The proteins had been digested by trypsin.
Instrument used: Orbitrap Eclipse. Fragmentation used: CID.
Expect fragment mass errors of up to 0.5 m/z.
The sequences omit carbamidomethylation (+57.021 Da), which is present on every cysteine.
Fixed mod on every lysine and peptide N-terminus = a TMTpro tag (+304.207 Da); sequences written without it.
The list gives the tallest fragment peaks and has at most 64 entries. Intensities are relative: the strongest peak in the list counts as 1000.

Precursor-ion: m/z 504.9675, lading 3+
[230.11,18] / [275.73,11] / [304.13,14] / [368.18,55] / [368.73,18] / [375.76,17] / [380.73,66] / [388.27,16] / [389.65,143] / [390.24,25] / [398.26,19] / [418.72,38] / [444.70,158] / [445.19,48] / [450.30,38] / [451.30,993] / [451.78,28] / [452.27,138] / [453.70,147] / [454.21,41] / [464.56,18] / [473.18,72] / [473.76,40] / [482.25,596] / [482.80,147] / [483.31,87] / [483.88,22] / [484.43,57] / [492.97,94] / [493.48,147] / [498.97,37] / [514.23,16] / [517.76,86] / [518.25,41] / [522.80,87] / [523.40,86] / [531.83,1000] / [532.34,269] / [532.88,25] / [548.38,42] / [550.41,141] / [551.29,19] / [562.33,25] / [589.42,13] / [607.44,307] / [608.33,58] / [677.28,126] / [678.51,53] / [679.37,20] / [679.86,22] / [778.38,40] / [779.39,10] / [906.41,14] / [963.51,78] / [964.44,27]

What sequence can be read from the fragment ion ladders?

For the precursor at m/z 504.9675 in charge state 3+, the neutral mass is 1511.881 Da.

Series: y; read from: C-terminus; start: water plus a proton (19.018):
y1 451.30: +432.28 = K(+304.21)
y2 550.41: +99.11 = V
y3 607.44: +57.03 = G
Difference between MH+ and the last y ion: 905.45 = a gap (residues unknown)

Reading from the N-terminal end, the b series starts at a proton (1.007):
b? 562.33: +561.32 = possibly A + W, or C(+57.02) + P, or E + Q, or R + T, after taking off the terminal +304.21 (order not shown)
b? 677.28: +114.95 = D
b? 778.38: +101.10 = T
b? 963.51: +185.13 = possibly A + N, or G + Q (order not shown)
Last b -> MH+ - H2O (whole peptide): 531.37 = possibly K(+304.21) + V (order not shown)

From b 778.38, y 607.44 and the neutral mass: 128.08 = Q

These singly charged ions give only part of the sequence: [gap 561.32]DTQGVK.

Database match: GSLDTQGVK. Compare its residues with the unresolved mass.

[TMTpro]-GSL accounts for the 561.32 gap (calc. 561.345).
Total: 1511.880 Da calculated, 1511.881 Da from the precursor.

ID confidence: 0.99
Annotated peaks:
* 451.30 = y1+
* 550.41 = y2+
* 607.44 = y3+
* 368.18 = y4++
* 418.72 = y5++
* 562.33 = b3+
* 677.28 = b4+
* 778.38 = b5+
* 389.65 = b5++
* 453.70 = b6++
* 963.51 = b7+
* 482.25 = b7++
* 531.83 = b8++
* 380.73 = b5-H2O++
* 444.70 = b6-H2O++
* 522.80 = b8-H2O++
* 498.97 = precursor-H2O+++
* 551.29 = y2+ 13C
* 608.33 = y3+ 13C
* 779.39 = b5+ 13C
* 964.44 = b7+ 13C